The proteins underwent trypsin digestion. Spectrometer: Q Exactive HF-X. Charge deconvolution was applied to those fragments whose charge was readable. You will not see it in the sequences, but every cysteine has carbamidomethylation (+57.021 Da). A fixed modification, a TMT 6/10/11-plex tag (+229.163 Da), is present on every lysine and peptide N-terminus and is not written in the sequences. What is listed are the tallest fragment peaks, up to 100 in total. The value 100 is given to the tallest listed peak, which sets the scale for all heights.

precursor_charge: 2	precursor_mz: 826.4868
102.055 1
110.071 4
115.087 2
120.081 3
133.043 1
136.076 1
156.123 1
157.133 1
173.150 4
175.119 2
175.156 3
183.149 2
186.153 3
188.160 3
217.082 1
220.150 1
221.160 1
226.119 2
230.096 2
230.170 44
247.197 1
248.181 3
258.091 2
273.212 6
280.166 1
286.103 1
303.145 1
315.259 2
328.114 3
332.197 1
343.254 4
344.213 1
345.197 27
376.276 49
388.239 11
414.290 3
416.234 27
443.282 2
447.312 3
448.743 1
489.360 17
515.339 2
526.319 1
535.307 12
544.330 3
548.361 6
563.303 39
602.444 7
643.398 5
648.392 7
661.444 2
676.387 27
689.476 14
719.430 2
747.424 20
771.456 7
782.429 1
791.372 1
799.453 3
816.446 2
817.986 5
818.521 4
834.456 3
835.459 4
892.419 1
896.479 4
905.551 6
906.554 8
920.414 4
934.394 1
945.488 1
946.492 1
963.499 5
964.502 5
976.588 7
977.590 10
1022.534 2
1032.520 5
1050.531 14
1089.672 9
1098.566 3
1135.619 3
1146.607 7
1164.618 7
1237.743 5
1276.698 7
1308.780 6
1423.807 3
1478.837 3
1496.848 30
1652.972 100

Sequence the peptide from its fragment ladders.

The 2+ precursor at m/z 826.4868 corresponds to a neutral mass of 1650.959 Da.

y series from the C-terminal end, starting value H2O + H+ (19.018):
y1 376.276: +357.258 = K(+229.16)
y2 489.360: +113.084 = L/I
y3 602.444: +113.084 = L/I
y4 689.476: +87.032 = S
y5 818.521: +129.045 = E
y6 905.551: +87.030 = S
y7 976.588: +71.037 = A
y8 1089.672: +113.084 = L/I
The whole peptide (MH+) lies 562.29 above the last y ion, matching possibly F + W, or M(+15.99) + W, after taking off the terminal +229.16 (order not shown)

b ladder, starting at 1.007 for a proton, read from the N-terminus:
b1 345.197: +344.190 = D with the terminal +229.16
b2 416.234: +71.037 = A
b3 563.303: +147.069 = F
b4 676.387: +113.084 = L/I
b5 747.424: +71.037 = A
b6 834.456: +87.032 = S
b7 963.499: +129.043 = E
b8 1050.531: +87.032 = S
b10 1276.698: +226.167 = possibly L/I + L/I
Step from the final b ion to the whole peptide (MH+ - H2O): 357.26 = K(+229.16)

The peptide in the match is DAFLASESLIK, at 1650.960 Da by calculation. Note that the steps do not separate L from I.

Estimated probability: 99%
What each peak is: 376.276 (y1), 230.170 (tag ion), 563.303 (b3), 676.387 (b4), 345.197 (b1), 416.234 (b2), 747.424 (b5), 489.360 (y2), 1050.531 (b8), 689.476 (y4), 535.307 (a3), 388.239 (a2), 1089.672 (y8), 976.588 (y7), 1276.698 (b10), 602.444 (y3), 648.392 (a4), 905.551 (y6), 964.502 (b7 iso1), 1032.520 (b8-H2O), 963.499 (b7), 818.521 (y5), 834.456 (b6), 120.081 (imm(F)), 816.446 (b6-H2O), 719.430 (a5), 1022.534 (a8), 946.492 (b7-H2O iso1), 945.488 (b7-H2O), 102.055 (imm(E)), 332.197 (internal-AFL), 217.082 (internal-SE)